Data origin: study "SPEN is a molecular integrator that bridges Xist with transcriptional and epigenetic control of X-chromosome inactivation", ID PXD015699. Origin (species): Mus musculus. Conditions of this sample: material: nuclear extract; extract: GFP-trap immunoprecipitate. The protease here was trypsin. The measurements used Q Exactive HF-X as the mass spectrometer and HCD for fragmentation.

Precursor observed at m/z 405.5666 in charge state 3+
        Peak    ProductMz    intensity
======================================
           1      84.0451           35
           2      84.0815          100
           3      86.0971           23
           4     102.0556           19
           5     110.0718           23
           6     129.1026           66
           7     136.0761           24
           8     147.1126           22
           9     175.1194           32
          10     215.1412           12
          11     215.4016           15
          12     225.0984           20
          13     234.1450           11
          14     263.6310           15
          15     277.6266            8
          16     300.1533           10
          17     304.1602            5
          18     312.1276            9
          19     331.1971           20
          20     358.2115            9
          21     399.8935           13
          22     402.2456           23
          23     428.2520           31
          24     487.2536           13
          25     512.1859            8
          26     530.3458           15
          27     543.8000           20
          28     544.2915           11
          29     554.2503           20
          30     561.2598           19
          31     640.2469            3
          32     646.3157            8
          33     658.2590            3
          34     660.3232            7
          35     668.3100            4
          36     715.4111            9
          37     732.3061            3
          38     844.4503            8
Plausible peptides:
1. KLEEGQKNIR [0.99]
Molecular formula: C51H91N17O17; Calculated monoisotopic mass: 1213.6779 Da; Protein match: Kinesin-like protein KIF20A (Kif20a, P97329); Protein positions: 731-740; Precursor neutral mass: 1213.678 Da; Order taken from the database: G5-Q6, N8-I9
Fragment annotation: E-H2O immonium 84.0451; K-NH3 immonium 84.0815; L/I immonium 86.0971; E immonium 102.0556; y(1) 175.1194; y(6)++ 358.2115; parent-NH3+++ 399.8935; y(3) 402.2456; y(8)++ 487.2536; y(4) 530.3458; y(9)++ 543.8000; y(6) 715.4111; y(7) 844.4503